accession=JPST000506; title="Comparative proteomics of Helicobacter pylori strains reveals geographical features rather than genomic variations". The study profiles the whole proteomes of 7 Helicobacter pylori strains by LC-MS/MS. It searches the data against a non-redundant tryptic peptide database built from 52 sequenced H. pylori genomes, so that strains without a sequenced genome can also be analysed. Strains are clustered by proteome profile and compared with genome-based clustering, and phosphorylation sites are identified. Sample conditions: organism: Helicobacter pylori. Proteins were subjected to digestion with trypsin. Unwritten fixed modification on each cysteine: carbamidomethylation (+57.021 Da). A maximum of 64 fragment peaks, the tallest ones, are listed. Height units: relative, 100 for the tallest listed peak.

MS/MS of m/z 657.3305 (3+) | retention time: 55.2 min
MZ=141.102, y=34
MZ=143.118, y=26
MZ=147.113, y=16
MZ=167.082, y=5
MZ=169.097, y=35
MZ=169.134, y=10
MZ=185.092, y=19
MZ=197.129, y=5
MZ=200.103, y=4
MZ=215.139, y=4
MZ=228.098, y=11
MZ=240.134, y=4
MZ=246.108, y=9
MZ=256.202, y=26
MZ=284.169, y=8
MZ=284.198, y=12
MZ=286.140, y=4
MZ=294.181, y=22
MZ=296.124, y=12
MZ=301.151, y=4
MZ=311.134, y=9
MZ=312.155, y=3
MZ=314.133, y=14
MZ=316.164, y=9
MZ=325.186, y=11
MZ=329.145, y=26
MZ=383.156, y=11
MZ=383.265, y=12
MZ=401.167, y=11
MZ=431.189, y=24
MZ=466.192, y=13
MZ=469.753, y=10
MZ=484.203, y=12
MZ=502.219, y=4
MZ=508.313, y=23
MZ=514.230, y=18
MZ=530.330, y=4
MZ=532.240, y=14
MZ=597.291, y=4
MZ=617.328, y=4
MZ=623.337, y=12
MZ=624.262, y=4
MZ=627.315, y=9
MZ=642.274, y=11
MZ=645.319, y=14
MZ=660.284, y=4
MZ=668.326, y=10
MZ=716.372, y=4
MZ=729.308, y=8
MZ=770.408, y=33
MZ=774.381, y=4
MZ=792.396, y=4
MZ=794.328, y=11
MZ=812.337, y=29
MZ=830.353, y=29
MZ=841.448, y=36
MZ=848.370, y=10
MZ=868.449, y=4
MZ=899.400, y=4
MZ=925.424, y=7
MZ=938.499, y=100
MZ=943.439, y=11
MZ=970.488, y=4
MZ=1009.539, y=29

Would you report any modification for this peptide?
No, none to report.

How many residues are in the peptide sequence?
It contains 19 residues.

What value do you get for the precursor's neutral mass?
A neutral mass of 1968.970 Da follows from (m/z − 1.00728) × 3.

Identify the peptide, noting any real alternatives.
SGTTPSESTIAPAFDTLFK [0.99]

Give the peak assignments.
141.102 int AP-CO | 147.113 y(1) | 167.082 int PS-H2O | 169.097 int AP | 185.092 int PS | 197.129 int TI-H2O | 215.139 int TI | 228.098 b(3)-H2O | 240.134 int APA | 246.108 b(3) | 286.140 int TPS | 294.181 y(2) | 296.124 int PSE-H2O | 314.133 int PSE | 316.164 int PAF | 329.145 b(4)-H2O | 401.167 int PSES | 431.189 int PAFD | 469.753 y(8)^2 | 508.313 y(4) | 532.240 int PAFDT | 623.337 y(5) | 642.274 b(7)-H2O | 660.284 b(7) | 729.308 b(8)-H2O | 770.408 y(6) | 830.353 b(9)-H2O | 841.448 y(7) | 848.370 b(9) | 938.499 y(8) | 943.439 b(10)-H2O | 1009.539 y(9)

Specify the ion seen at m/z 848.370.
The peak at m/z 848.370 comes from b(9), that is, the first 9 residues (SGTTPSEST), charge 1+.

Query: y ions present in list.
y1, y2, y4, y5, y6, y7, y8 and y9.

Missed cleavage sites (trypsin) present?
It has none.

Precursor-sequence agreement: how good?
The theoretical value, m/z 657.3300, yields a relative error of +0.8 ppm.